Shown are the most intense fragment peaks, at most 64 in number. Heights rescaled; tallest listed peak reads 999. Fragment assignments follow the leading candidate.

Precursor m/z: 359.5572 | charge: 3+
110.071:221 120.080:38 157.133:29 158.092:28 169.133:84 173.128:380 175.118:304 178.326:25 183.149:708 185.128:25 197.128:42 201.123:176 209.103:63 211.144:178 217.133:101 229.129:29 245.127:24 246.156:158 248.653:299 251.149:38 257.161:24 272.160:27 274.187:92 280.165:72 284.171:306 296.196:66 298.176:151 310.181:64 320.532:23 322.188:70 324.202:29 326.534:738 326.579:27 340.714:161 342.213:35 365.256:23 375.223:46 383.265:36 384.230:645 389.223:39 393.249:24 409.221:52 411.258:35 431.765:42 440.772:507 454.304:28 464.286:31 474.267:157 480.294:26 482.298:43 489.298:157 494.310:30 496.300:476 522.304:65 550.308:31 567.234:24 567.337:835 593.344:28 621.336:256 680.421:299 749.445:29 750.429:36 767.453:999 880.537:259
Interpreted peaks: 175.12 (y1 +R); 246.16 (y2 +A); 496.30 (y4 +HL); 248.65 (y4^2+); 567.34 (y5 +A); 284.17 (y5^2+); 680.42 (y6 +I); 340.71 (y6^2+); 767.45 (y7 +S); 384.23 (y7^2+); 880.54 (y8 +L); 440.77 (y8^2+); 489.30 (y9^2+ +P); 326.53 (y9^3+); 197.13 (b2 +VP); 158.09 (y1-NH3); 229.13 (y2-NH3); 342.21 (y3-NH3); 550.31 (y5-NH3); 749.45 (y7-H2O); 750.43 (y7-NH3); 375.22 (y7-H2O^2+); 431.77 (y8-H2O^2+); 480.29 (y9-H2O^2+); 169.13 (a2); 157.13 (internal IA-CO); 173.13 (internal LS-CO); 183.15 (internal PL-CO); 185.13 (internal IA); 201.12 (internal LS); 209.10 (internal AH); 211.14 (internal PL); 251.15 (internal HL); 272.16 (internal SIA); 280.17 (internal PLS-H2O); 298.18 (internal PLS); 322.19 (internal IAH); 409.22 (internal SIAH); 411.26 (internal PLSI); 482.30 (internal PLSIA); 110.07 (immonium H)
Match: VPLSIAHLAR
Match probability: 0.99
Mods: none
Molecular formula: C49H85N15O12
Calculated monoisotopic mass: 1075.6502 Da
Mass error: -0.4 ppm
Order taken from the database: H7-L8

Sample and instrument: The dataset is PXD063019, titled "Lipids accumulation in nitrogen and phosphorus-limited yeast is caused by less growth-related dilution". The study covers Yarrowia lipolytica and Rhodotorula toruloides. The digest was prepared with trypsin. How were the ions fragmented? By HCD.